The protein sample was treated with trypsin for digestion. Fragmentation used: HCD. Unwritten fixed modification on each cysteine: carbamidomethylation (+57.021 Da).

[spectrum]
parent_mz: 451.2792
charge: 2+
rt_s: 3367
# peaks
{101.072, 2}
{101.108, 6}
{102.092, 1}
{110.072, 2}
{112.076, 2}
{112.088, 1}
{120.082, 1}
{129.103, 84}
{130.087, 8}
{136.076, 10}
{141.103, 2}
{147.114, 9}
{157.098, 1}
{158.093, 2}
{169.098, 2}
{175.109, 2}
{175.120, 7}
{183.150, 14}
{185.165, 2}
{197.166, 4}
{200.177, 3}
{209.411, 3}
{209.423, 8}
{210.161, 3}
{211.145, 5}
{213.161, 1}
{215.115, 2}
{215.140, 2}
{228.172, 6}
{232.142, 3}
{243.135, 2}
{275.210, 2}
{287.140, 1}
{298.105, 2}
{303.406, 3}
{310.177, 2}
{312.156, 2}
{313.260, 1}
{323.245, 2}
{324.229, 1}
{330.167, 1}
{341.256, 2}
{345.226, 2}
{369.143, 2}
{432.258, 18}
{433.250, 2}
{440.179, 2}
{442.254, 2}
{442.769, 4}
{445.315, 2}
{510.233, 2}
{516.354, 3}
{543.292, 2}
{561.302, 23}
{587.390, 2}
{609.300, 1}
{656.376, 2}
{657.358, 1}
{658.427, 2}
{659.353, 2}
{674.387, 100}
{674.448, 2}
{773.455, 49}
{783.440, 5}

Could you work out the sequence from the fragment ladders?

Precursor record: m/z 451.2792 | charge 2+ | neutral mass 900.544 Da.

Take water plus a proton (19.018) as the start and read the y series from the C-terminus:
y1 175.120: +156.102 = R
y2 232.142: +57.022 = G
y3 345.226: +113.084 = L/I
y4 432.258: +87.032 = S
y5 561.302: +129.044 = E
y6 674.387: +113.085 = L/I
y7 773.455: +99.068 = V
Last y -> MH+ (whole peptide): 128.10 = K

Reading the b ions from the N-terminus, with a proton (1.007) as the start:
b2 228.172: +227.165 = possibly K + V (order not shown)
b3 341.256: +113.084 = L/I

For the matched peptide, KVLESIGR, the calculated mass is 900.539 Da. Note that the steps do not separate L from I.

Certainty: high
Annotated peaks: 175.120: y1+, 232.142: y2+, 345.226: y3+, 432.258: y4+, 561.302: y5+, 674.387: y6+, 773.455: y7+, 228.172: b2+, 341.256: b3+, 158.093: y1-NH3+, 215.115: y2-NH3+, 543.292: y5-H2O+, 656.376: y6-H2O+, 657.358: y6-NH3+, 210.161: b2-H2O+, 211.145: b2-NH3+, 323.245: b3-H2O+, 324.229: b3-NH3+, 101.108: a1+, 200.177: a2+, 313.260: a3+, 442.769: p-NH3++, 185.165: int. VL-CO, 213.161: int. VL, 215.140: int. LE-CO, 243.135: int. LE, 312.156: int. LES-H2O, 330.167: int. LES, 112.088: imm. R-NH3